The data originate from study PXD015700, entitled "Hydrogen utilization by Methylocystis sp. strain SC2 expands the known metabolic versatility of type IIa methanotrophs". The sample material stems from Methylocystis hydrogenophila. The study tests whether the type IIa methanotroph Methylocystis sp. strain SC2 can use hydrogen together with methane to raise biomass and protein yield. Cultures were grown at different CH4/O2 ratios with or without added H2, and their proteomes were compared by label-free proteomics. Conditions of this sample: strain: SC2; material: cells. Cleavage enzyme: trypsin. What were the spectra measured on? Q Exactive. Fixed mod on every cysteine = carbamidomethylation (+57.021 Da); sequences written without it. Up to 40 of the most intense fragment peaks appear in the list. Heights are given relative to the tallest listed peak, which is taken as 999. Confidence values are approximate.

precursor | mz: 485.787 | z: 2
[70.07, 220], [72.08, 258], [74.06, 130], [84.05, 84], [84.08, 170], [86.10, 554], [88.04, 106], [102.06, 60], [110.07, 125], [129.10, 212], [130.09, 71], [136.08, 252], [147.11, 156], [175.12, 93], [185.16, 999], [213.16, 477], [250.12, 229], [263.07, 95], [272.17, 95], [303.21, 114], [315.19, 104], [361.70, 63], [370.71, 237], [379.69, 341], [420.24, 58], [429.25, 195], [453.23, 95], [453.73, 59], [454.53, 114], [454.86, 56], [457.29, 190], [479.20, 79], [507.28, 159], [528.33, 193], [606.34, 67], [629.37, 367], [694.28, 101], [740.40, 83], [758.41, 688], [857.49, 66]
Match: LVETAGKPR
Probability: 99%
Other possibilities: none
Molecular formula: C42H75N13O13 | Monoisotopic mass: 969.5607 Da | Matched intensity: 68% | Residues whose order the peaks leave open: G6-K7
Peak labels: 70.07 (Imm-P) | 72.08 (Imm-V) | 74.06 (Imm-T) | 84.05 (Imm-E-18) | 84.08 (Imm-K-17) | 86.10 (Imm-L/I) | 102.06 (Imm-E) | 175.12 (y1) | 185.16 (a2) | 213.16 (b2) | 272.17 (y2) | 315.19 (y6(2+)) | 370.71 (y7-18(2+)) | 420.24 (y8-18(2+)) | 429.25 (y8(2+)) | 457.29 (y4) | 528.33 (y5) | 629.37 (y6) | 740.40 (y7-18) | 758.41 (y7) | 857.49 (y8)